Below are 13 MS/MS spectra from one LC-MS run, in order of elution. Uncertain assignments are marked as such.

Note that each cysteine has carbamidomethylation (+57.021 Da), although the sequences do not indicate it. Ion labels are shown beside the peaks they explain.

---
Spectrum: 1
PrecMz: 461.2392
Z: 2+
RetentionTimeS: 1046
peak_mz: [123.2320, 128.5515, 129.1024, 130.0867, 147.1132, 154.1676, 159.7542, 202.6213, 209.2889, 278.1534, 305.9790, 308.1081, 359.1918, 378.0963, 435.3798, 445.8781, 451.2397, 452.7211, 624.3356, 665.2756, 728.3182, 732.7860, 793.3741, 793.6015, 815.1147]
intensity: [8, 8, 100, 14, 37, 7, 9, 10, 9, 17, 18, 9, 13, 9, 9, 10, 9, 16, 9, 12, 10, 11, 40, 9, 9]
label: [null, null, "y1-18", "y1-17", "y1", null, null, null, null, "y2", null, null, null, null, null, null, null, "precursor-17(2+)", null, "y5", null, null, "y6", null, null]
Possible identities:
  KKEEEMK (almost certain, 98%)

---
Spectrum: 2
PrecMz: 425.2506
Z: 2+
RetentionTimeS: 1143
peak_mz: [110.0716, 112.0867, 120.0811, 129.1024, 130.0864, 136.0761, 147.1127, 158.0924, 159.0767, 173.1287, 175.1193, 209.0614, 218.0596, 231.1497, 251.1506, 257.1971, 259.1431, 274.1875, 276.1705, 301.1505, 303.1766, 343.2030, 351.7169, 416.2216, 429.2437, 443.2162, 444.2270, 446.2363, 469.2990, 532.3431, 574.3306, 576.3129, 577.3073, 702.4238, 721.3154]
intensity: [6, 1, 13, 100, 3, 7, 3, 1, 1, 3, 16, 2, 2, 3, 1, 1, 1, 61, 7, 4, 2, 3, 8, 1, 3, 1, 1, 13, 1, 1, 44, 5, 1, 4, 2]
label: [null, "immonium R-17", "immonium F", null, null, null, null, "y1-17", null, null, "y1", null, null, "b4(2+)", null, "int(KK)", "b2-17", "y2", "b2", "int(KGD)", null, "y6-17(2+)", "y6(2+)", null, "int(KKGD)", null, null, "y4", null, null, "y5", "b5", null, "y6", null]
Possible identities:
  FKKGDVR (almost certain, 99%)

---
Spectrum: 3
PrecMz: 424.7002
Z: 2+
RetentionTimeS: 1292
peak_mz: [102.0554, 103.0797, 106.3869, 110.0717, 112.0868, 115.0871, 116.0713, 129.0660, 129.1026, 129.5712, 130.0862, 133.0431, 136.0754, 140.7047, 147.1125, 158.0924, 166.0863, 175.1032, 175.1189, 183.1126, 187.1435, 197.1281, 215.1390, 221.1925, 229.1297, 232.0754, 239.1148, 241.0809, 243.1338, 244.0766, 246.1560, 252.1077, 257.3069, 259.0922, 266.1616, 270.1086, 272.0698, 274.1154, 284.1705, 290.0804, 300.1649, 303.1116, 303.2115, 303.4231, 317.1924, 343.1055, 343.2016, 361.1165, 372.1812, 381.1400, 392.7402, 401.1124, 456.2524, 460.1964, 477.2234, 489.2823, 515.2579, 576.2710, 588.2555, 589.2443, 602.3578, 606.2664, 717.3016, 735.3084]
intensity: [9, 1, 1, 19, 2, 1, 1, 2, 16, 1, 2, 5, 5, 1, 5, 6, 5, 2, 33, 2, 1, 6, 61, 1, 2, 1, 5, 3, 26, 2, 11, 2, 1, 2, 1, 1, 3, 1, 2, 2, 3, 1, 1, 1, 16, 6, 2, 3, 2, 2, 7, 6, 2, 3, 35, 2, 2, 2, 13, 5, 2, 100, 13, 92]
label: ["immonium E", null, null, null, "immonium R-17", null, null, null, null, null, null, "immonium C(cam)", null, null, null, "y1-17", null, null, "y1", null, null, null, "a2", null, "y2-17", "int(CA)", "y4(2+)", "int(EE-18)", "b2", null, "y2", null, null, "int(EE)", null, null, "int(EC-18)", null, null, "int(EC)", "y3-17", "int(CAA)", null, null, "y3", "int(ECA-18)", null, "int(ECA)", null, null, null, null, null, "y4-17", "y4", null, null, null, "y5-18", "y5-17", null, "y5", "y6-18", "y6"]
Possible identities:
  IEECAAR (almost certain, 99%)

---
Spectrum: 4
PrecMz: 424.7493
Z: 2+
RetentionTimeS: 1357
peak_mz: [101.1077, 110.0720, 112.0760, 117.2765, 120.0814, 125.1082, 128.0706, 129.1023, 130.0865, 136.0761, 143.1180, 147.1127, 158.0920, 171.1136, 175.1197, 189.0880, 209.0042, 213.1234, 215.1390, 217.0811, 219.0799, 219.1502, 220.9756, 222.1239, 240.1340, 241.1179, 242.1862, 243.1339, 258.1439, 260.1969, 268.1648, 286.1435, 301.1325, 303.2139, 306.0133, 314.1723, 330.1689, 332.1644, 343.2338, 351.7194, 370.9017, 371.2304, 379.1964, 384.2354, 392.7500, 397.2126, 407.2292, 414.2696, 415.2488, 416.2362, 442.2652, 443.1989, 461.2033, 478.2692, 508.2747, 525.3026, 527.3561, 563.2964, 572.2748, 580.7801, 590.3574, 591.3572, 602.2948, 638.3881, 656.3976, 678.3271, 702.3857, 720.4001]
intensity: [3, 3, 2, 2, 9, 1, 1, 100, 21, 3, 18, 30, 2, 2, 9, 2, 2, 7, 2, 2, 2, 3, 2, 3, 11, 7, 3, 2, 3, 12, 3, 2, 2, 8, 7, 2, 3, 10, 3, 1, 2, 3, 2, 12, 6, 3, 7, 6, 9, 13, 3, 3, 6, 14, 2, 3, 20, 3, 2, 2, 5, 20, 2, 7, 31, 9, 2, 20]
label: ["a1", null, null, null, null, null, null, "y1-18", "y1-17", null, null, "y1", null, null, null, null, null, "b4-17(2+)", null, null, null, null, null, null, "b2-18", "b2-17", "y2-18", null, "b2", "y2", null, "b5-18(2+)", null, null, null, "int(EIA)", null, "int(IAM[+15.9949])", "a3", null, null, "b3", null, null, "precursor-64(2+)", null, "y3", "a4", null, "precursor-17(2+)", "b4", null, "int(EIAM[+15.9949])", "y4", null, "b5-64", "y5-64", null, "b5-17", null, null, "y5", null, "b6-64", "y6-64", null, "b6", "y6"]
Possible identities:
  KEIAM[+15.9949]IK (almost certain, 99%)

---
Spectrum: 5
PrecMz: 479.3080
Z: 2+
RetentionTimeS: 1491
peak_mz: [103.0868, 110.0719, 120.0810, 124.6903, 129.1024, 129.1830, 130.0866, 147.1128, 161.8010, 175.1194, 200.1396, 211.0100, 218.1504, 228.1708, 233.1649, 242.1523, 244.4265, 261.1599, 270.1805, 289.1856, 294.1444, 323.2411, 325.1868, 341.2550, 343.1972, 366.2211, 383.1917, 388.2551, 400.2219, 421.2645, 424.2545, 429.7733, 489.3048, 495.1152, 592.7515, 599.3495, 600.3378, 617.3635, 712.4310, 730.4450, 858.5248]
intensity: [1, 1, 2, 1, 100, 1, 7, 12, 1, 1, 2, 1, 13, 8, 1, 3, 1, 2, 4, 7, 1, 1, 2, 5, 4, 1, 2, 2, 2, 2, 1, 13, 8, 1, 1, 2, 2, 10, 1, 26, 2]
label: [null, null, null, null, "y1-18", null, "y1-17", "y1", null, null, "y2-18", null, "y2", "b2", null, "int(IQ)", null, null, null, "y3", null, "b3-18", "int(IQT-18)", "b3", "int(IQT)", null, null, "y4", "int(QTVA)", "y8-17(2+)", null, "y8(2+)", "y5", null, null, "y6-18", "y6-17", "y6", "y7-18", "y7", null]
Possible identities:
  VKIQTVAAK (almost certain, 99%)

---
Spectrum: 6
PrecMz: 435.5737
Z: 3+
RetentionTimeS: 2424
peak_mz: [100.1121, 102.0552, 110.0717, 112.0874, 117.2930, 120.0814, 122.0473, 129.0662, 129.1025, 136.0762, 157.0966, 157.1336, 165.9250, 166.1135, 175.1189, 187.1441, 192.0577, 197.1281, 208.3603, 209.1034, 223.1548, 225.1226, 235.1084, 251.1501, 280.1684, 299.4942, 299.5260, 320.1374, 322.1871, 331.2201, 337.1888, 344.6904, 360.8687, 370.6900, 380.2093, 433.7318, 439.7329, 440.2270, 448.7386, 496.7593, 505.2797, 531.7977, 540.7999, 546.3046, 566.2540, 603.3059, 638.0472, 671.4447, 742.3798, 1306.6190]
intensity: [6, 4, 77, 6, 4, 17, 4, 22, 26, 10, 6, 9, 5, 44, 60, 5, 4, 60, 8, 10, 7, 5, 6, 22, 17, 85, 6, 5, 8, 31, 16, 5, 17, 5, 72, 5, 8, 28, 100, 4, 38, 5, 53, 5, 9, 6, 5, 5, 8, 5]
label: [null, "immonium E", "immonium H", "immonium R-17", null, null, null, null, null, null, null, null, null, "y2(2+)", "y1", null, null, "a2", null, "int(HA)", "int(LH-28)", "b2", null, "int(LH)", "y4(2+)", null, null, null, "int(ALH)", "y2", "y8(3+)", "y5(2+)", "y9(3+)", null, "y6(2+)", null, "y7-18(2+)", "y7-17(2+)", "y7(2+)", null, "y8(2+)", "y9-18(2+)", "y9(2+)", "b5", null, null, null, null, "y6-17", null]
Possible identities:
  [-17.0265]-QIALHAELDRR (almost certain, 99%)

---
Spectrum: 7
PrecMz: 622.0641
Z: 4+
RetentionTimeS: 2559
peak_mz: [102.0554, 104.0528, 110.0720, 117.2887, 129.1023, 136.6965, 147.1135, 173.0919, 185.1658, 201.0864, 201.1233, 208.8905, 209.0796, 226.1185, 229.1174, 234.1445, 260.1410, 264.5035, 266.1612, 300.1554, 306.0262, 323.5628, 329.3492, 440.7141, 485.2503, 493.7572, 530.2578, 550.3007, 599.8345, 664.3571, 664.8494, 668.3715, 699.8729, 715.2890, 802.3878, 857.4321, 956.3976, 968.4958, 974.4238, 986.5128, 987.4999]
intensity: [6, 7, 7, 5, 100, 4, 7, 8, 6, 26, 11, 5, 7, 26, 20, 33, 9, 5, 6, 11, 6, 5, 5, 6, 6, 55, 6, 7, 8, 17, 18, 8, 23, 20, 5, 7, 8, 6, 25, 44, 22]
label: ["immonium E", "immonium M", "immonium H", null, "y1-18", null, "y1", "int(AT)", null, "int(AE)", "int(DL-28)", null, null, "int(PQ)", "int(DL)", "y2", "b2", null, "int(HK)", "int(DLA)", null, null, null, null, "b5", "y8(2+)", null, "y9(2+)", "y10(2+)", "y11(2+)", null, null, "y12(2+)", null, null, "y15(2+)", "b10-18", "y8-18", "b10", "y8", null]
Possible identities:
  MKPGATGESDLAEVLPQHKFDSK (almost certain, 99%)

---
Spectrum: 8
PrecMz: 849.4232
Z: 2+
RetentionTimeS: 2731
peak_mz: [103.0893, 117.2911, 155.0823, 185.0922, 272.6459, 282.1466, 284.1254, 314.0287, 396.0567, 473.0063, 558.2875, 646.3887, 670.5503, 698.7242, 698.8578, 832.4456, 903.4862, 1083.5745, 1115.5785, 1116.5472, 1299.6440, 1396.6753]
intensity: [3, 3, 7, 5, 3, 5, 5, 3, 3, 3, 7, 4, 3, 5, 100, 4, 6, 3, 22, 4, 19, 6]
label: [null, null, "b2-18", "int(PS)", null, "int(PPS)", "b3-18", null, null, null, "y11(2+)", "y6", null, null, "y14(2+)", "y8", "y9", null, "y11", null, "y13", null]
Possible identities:
  ATEPPSPDAGELSLASR (highly likely, 90%)

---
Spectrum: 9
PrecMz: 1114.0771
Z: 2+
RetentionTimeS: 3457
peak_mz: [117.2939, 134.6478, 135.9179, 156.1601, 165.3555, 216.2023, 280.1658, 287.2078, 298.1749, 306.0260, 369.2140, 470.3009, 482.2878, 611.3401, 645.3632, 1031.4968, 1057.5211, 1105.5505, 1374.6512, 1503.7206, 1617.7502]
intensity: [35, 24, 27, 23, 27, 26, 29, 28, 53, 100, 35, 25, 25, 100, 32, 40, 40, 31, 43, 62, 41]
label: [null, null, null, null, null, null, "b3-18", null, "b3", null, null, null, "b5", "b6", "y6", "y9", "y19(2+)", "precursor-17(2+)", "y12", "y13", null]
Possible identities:
  IPSLAELETIEQEEASSRPK (highly likely, 90%)

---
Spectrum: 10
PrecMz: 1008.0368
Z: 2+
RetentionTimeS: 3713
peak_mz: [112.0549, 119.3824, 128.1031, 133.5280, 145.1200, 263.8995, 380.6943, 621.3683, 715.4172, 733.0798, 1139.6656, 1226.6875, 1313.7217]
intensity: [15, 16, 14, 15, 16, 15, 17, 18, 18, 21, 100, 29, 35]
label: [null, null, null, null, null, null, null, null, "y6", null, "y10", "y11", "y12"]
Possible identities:
  ETSALEASSPLLTGQILER (about even, 60%)

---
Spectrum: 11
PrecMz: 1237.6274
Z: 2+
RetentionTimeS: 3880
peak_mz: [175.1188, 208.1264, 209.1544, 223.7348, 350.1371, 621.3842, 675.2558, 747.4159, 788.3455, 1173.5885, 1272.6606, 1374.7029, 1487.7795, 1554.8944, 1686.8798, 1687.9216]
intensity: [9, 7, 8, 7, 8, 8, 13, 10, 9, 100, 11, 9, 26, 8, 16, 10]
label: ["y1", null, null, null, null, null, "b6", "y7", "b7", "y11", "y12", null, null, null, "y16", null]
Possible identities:
  TDSDQQISILTVPAEEPGTFAVR (highly likely, 90%)

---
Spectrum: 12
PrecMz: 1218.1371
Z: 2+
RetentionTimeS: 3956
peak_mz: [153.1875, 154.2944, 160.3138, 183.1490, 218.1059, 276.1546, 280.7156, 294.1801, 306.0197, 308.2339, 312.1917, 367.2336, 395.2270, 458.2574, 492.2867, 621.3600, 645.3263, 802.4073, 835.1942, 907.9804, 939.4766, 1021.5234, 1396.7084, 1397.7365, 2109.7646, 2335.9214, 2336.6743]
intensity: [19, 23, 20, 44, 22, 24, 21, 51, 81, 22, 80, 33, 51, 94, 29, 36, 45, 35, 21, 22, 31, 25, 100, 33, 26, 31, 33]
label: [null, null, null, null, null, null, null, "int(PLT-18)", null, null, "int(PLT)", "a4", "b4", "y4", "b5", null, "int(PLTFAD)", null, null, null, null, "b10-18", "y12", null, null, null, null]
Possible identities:
  [-17.0265]-QGLLPLTFADPADYNKIHPVDK (about even, 60%)

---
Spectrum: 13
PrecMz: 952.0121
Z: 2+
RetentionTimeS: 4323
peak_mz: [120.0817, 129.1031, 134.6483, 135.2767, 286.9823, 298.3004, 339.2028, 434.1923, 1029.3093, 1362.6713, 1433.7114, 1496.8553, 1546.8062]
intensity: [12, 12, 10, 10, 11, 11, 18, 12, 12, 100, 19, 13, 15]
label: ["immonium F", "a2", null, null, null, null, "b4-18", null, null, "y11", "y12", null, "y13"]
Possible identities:
  VGSIIAPYFVYLGAYNR (about even, 60%)

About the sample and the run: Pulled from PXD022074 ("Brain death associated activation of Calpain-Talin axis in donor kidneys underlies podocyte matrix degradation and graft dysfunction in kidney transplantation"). The sample derives from Homo sapiens. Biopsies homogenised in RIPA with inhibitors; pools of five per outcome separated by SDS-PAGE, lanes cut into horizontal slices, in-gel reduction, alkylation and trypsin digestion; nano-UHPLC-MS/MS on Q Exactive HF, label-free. Sample details: run type: fraction series; material: kidney cortex biopsy, pooled; fraction: gel slice 09. The peptides result from digestion with trypsin. Mass spectrometer used: Q Exactive HF.